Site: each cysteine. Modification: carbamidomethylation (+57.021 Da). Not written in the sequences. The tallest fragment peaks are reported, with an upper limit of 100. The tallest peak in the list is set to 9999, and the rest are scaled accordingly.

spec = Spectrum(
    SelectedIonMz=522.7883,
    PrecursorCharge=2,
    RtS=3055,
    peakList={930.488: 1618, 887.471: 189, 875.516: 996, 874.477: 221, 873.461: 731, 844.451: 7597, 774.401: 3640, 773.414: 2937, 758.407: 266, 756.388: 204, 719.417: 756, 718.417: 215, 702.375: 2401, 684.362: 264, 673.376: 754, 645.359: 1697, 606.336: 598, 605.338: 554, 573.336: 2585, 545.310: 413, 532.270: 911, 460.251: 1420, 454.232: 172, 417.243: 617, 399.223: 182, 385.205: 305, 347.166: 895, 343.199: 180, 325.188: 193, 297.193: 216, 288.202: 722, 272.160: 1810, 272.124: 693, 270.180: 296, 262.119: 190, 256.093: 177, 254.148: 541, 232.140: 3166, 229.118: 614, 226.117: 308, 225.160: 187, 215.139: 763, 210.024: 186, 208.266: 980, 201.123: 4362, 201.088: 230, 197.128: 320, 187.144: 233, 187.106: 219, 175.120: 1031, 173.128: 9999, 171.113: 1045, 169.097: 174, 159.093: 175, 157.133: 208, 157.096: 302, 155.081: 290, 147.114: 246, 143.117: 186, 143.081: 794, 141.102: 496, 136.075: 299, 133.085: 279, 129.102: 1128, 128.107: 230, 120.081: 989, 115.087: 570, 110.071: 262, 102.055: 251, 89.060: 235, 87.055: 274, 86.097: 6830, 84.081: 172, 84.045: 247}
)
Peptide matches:
* SIAAELIDGR, very strong
Molecular formula: C44H77N13O16 | Theoretical neutral mass: 1043.5611 Da | Precursor error: +0.9 ppm | Cleavages seen: 8 of 9 | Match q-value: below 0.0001 | Protein match: Trk system potassium uptake protein TrkA (RAM_13270, A0A9R0U7Y0) | Residues: 14-23 | Precursor neutral mass: 1043.562 Da
Matched peaks:
imm(E-H2O)	84.045
imm(L/I)	86.097
imm(E)	102.055
internal-AA-CO	115.087
internal-AA	143.081
a2	173.128
y1	175.120
internal-AE	201.088
b2	201.123
internal-ID	229.118
y2	232.140
b3-H2O	254.148
internal-AAE	272.124
b3	272.160
b4-H2O	325.188
b4	343.199
y3	347.166
internal-IAAE	385.205
internal-LIDG	399.223
b5-H2O	454.232
y4	460.251
y5	573.336
y6-H2O	684.362
y6	702.375
y7-NH3	756.388
y7	773.414
y8	844.451

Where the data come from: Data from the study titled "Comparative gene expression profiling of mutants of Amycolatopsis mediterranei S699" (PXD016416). Sample from Amycolatopsis mediterranei S699. Experimental condition: material: cells. Protein digestion was performed with trypsin. The mass spectrometer was Q Exactive.